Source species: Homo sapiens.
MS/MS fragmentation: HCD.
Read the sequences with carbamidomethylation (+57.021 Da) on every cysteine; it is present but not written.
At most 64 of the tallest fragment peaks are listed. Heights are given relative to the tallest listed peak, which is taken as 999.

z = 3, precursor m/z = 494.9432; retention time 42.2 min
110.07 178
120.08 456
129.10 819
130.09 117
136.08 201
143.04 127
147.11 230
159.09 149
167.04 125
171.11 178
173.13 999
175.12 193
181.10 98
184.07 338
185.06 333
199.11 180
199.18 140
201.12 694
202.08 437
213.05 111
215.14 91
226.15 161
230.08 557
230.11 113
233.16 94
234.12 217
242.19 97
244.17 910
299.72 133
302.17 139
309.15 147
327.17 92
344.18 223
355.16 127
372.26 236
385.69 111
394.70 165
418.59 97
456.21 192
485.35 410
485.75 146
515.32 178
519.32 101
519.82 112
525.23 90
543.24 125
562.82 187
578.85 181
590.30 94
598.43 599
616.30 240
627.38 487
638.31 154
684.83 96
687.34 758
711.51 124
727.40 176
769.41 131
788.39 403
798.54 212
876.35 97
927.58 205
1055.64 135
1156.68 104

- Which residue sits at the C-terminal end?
  Lysine, i.e. K.

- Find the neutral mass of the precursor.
  Take the m/z, subtract 1.00728, multiply what remains by 3, and you get 1481.808 Da.

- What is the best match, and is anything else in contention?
  NDPTQESIILKPK - 0.99

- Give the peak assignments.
  147.11 (y1) | 244.17 (y2) | 372.26 (y3) | 485.35 (y4) | 598.43 (y5) | 299.72 (y5^2) | 711.51 (y6) | 798.54 (y7) | 927.58 (y8) | 1055.64 (y9) | 578.85 (y10^2) | 627.38 (y11^2) | 418.59 (y11^3) | 230.08 (b2) | 129.10 (y1-H2O) | 130.09 (y1-NH3) | 226.15 (y2-H2O) | 519.32 (y9-H2O^2) | 519.82 (y9-NH3^2) | 213.05 (b2-NH3) | 202.08 (a2) | 309.15 (PTQ-H2O internal) | 327.17 (PTQ internal) | 456.21 (PTQE internal) | 543.24 (PTQES internal)